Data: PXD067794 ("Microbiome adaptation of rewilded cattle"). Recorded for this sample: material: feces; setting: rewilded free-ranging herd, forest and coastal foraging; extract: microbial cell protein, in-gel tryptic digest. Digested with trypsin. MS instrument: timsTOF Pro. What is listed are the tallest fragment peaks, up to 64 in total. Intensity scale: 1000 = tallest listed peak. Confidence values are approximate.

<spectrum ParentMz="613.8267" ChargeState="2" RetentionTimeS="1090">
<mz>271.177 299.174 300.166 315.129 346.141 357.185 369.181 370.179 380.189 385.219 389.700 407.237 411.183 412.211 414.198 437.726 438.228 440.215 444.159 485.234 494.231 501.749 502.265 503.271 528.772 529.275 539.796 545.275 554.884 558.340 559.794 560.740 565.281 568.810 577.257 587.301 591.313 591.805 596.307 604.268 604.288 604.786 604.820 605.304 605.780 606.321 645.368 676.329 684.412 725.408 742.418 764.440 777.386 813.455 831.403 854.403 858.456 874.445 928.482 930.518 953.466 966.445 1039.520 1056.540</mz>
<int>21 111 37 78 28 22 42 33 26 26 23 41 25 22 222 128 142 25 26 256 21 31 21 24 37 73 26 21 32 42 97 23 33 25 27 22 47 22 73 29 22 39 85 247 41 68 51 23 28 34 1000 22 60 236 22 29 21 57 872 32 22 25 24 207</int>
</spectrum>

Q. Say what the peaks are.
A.
558.340,y5
645.368,y6 +S
742.418,y7 +P
813.455,y8 +A
407.237,y8(2+)
928.482,y9 +D
1056.540,y10 +Q
528.772,y10(2+)
299.174,b2 +[Carbamidomethyl]-LQ
414.198,b3 +D
485.234,b4 +A
854.403,b8
953.466,b9 +V
1039.520,y10-NH3
271.177,a2
604.820,parent-H2O(2+)
315.129,QDA internal

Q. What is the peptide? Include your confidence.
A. [Carbamidomethyl]-LQDAPSGQVVR (strong, 85%)

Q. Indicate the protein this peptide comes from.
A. Complement C4 (C4, P01030), residues 43 to 53 (other genes whose proteins hold it: 1).